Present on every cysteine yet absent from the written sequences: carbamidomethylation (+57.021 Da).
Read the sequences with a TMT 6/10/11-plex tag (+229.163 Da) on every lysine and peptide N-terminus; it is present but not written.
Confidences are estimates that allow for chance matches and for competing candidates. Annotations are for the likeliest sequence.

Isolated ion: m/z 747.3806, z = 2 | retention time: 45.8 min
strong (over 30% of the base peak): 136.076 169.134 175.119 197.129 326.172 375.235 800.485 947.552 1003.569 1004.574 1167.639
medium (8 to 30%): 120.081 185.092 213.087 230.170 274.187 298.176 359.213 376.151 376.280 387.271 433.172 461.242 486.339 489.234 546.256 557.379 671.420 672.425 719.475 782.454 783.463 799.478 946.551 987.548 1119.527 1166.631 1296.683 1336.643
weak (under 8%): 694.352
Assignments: 120.081 is immonium F, 136.076 is immonium Y, 175.119 is y(1), 230.170 is intact tag, 359.213 is b(1), 375.235 is y(3), 1119.527 is b(7)
Peptide: EFSTFYDSLR
Reliability: highly likely, 90%
Formula: C66[13C]4H101N14[15N]O21; Calculated mass: 1492.7401 Da; Mass error: +4.4 ppm; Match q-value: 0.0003; Protein: Serine-protein kinase ATM (Atm, A0ABK0LQX5); Observed mass: 1492.747 Da; Residues whose order the peaks leave open: F2-D7, S8-L9

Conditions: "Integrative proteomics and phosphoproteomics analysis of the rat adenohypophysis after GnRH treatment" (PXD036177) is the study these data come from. Sample species: Rattus norvegicus. The proteins had been digested by trypsin. Recorded with HCD fragmentation (instrument: Q Exactive HF).